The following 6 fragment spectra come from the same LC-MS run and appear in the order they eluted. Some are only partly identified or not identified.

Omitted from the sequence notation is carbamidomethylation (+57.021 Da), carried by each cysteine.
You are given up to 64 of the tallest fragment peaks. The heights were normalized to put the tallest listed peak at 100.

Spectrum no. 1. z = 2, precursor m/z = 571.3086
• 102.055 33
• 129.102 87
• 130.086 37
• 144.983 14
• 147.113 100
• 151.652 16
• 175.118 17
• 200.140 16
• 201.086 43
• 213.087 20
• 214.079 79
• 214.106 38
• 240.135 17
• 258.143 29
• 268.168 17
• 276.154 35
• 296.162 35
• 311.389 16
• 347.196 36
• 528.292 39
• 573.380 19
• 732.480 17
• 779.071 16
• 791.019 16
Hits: no reliable match
Precursor neutral mass: 1140.603 Da

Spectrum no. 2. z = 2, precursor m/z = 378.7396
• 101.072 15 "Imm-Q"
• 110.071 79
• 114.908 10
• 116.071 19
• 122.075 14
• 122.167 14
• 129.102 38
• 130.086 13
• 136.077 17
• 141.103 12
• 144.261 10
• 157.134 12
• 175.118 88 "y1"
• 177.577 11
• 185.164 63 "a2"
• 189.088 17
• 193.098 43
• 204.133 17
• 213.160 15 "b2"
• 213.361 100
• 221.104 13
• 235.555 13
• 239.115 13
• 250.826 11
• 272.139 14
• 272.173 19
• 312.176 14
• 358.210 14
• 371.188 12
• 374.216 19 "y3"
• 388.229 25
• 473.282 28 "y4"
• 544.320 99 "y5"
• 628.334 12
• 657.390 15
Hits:
1) VLAVAQR - more likely than not, 65%
Precursor neutral mass: 755.465 Da

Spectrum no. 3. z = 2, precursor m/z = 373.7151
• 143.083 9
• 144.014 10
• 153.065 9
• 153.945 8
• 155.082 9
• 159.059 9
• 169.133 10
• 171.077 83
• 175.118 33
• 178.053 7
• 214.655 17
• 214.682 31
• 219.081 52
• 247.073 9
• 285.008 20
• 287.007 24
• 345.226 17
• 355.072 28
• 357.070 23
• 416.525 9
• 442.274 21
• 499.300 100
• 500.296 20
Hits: no peptide assigned
Precursor neutral mass: 745.416 Da

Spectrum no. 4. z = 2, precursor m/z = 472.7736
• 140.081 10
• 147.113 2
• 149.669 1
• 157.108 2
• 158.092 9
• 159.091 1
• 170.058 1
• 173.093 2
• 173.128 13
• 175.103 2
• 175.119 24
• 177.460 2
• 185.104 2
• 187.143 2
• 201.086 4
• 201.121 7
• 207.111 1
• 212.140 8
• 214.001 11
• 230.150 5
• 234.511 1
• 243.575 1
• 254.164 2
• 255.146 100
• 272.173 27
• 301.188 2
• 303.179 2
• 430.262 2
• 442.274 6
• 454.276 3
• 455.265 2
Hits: none found
Precursor neutral mass: 943.533 Da

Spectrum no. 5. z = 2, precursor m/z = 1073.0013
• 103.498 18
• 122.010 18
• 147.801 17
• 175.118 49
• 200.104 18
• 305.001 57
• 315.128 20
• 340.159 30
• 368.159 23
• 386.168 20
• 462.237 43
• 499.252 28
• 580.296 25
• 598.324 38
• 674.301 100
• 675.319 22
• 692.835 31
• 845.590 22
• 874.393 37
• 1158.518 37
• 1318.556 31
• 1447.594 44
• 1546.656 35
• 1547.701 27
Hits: none found
Precursor neutral mass: 2143.988 Da

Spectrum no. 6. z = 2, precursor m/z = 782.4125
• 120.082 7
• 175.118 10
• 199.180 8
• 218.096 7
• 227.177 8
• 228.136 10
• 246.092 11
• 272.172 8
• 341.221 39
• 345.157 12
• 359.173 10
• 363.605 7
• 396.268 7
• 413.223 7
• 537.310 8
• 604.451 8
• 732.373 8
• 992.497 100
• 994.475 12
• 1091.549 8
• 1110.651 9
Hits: unknown
Precursor neutral mass: 1562.810 Da

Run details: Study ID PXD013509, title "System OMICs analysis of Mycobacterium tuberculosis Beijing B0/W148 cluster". Sample: Mycobacterium tuberculosis. Conditions of this sample: material: cells; medium: Middlebrook 7H9 with OADC; extract: whole-cell lysate, in-gel trypsin digest. For digestion, trypsin was used. The peptides were measured on Q Exactive.